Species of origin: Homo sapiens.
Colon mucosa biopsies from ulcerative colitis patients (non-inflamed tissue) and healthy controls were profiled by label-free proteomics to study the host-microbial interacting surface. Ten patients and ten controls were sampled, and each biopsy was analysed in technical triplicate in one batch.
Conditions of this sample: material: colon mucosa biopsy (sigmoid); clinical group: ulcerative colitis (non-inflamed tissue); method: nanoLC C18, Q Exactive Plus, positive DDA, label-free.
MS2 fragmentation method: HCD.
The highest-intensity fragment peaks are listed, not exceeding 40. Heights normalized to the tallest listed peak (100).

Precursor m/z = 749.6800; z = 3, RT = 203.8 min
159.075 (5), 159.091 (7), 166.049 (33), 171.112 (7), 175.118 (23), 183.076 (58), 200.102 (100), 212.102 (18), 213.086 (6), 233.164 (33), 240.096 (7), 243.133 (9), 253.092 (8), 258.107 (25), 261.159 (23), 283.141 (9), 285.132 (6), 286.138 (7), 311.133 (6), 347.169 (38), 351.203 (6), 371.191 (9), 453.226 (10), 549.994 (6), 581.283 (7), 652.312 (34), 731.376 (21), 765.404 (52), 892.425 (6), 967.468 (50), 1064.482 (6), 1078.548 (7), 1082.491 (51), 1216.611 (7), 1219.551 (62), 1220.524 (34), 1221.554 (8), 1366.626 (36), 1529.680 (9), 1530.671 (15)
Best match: AQFLEQYFHDSDLAQFMR isolated at M+1
Confidence: 90%
Molecular formula: C102H144N26O30S | Calculated monoisotopic mass: 2245.0262 Da | Protein match: Tripeptidyl-peptidase 1 (TPP1, O14773) | Position in protein: 228-245 | Species: Homo sapiens | Precursor neutral mass: 2246.018 Da (M+1 peak)
Annotated peaks: y1 175.118; b2-NH3 183.076; b2 200.102; FL-CO internal 233.164; EQ-H2O internal 240.096; LE internal 243.133; HD internal 253.092; EQ internal 258.107; FL internal 261.159; FH internal 285.132; b3 347.169; LEQ internal 371.191; y3 453.226; y4 581.283; y6 765.404; y8 967.468; y9-H2O 1064.482; y9 1082.491; y10 1219.551; y12 1529.680; y12 iso1 1530.671